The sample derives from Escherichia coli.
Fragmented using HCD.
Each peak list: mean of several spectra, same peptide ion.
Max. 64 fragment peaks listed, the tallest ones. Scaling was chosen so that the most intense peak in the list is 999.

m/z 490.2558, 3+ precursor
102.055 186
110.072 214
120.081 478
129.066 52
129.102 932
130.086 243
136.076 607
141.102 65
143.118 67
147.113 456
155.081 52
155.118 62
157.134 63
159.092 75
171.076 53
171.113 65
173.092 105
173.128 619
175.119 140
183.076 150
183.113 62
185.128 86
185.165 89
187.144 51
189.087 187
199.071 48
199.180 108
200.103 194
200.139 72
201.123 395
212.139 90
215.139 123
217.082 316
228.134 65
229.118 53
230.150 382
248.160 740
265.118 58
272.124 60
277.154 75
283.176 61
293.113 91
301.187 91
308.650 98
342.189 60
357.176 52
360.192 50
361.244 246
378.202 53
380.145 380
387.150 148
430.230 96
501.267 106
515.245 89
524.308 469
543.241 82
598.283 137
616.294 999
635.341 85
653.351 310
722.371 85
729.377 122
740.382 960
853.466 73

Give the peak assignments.
147.113 → y1
248.160 → y2
361.244 → y3
524.308 → y4
653.351 → y5
740.382 → y6
853.466 → y7
230.150 → b2
301.187 → b3
430.230 → b4
501.267 → b5
616.294 → b6
308.650 → b6++
729.377 → b7
129.102 → y1-H2O
130.086 → y1-NH3
635.341 → y5-H2O
722.371 → y6-H2O
212.139 → b2-H2O
283.176 → b3-H2O
598.283 → b6-H2O
173.128 → internal IS-CO
183.113 → internal IS-H2O
187.144 → internal IT-CO
189.087 → internal SE-CO
199.071 → internal SE-H2O
200.139 → internal KA
201.123 → internal IS
215.139 → internal IT
217.082 → internal SE
229.118 → internal DI
265.118 → internal EY-CO
272.124 → internal AEA
277.154 → internal YI
293.113 → internal EY
360.192 → internal YIT-H2O
378.202 → internal YIT
380.145 → internal SEY
387.150 → internal AEAD
102.055 → imm. E
136.076 → imm. Y

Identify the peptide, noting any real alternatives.
#1 TKAEADISEYITK: 0.99

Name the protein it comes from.
Protein GnsB (gnsB, P77695), residues 8 to 20.

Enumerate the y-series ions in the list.
y1, y2, y3, y4, y5, y6 and y7.

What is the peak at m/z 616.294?
m/z 616.294: b6, the first 6 residues (TKAEAD), charge 1+.

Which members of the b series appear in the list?
b2, b3, b4, b5, b6 and b7.